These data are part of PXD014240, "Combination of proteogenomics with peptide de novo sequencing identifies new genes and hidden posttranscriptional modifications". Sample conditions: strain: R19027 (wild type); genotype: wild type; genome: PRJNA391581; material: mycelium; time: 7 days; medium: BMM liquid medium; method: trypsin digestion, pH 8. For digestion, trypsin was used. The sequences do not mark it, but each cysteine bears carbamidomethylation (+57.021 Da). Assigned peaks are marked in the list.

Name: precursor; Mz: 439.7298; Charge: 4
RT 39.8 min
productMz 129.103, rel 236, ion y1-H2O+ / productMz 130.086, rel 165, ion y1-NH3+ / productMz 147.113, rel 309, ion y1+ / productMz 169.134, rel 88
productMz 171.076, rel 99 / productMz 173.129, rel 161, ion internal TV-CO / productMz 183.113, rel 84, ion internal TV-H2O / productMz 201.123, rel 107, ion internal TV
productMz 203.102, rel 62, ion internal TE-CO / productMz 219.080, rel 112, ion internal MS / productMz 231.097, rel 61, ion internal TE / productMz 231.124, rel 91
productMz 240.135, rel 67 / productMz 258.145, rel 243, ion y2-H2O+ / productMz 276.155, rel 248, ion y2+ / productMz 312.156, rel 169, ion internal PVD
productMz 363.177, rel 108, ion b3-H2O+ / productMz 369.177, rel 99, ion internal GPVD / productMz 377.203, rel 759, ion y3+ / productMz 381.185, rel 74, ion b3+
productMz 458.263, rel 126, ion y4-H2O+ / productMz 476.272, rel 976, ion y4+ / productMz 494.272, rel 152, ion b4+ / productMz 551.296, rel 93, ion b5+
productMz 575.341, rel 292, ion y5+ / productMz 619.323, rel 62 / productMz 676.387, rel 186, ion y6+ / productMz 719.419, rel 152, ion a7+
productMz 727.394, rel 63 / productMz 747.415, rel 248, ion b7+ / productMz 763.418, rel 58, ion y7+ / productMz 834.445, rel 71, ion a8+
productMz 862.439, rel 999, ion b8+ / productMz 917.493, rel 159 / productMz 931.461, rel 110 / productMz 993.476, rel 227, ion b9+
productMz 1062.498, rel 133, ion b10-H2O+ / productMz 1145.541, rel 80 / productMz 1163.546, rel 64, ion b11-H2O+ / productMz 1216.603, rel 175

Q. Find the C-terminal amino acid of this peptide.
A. Lysine, symbol K.

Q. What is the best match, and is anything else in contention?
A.
1) DKHLGPVDMSTVVTEK	99%